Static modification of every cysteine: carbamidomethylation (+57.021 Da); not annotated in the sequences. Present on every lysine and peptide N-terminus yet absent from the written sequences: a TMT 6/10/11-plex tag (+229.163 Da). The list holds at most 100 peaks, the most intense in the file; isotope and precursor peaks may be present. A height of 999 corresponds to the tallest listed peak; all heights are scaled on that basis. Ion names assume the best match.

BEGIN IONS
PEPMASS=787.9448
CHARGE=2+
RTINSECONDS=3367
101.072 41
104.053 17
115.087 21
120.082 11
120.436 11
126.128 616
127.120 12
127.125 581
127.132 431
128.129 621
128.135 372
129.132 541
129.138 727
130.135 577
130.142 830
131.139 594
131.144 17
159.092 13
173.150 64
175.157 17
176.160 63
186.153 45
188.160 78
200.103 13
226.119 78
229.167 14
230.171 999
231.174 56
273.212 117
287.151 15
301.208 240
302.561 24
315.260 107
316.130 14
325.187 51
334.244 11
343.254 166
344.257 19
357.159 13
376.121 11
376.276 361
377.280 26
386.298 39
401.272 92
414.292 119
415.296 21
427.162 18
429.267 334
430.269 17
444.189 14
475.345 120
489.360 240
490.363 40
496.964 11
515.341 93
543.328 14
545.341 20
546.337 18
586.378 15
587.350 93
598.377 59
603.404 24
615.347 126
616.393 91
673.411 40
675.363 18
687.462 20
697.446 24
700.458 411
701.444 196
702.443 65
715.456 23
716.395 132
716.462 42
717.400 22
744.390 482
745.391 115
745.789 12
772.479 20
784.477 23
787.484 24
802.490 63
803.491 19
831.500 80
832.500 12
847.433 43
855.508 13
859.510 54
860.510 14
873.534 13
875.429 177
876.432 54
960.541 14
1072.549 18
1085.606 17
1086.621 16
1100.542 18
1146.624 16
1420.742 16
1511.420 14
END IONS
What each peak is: 101.072 = imm(Q); 104.053 = imm(M); 126.128 = reporter ion; 127.120 = reporter ion; 127.125 = reporter ion; 127.132 = reporter ion; 128.129 = reporter ion; 128.135 = reporter ion; 129.132 = reporter ion; 129.138 = reporter ion; 130.135 = reporter ion; 130.142 = reporter ion; 131.139 = reporter ion; 131.144 = reporter ion; 159.092 = imm(W); 226.119 = int PQ; 230.171 = tag ion; 231.174 = tag ion isotope; 273.212 = a1; 301.208 = b1; 316.130 = int WE; 325.187 = int PQV; 357.159 = int MPQ; 376.276 = y1; 377.280 = y1 isotope; 401.272 = a2; 429.267 = b2; 430.269 = b2 isotope; 444.189 = int QWE; 475.345 = y2; 586.378 = y3-NH3; 587.350 = a3; 603.404 = y3; 615.347 = b3; 700.458 = y4; 716.395 = a4; 717.400 = a4 isotope; 744.390 = b4; 745.391 = b4 isotope; 831.500 = y5; 832.500 = y5 isotope; 847.433 = a5; 875.429 = b5; 876.432 = b5 isotope; 960.541 = y6; 1072.549 = a7; 1100.542 = b7; 1146.624 = y7
Leading candidate: AQWEMPQVK
Confidence in the match: 0.99
PTMs: only the fixed ones; Cleavages seen: 8 of 8; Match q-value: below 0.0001; Source protein: Ryanodine receptor 1 (Ryr1, E9PZQ0); Taxon: Mus musculus; Order not shown by the fragments: none
Apparently also in the isolation window: LATTVSAPDLK (2+, m/z 787.49): 414.292 = b2; 489.360 = y2; 515.341 = b3; 701.444 = y4; 715.456 = b5; 772.479 = y5; 802.490 = b6; 859.510 = y6; 1085.606 = b9

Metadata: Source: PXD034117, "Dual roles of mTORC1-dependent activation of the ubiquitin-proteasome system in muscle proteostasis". Biological source: Mus musculus. Sample details: material: skeletal muscle. The digest was prepared with trypsin. The peptides were measured on Q Exactive HF.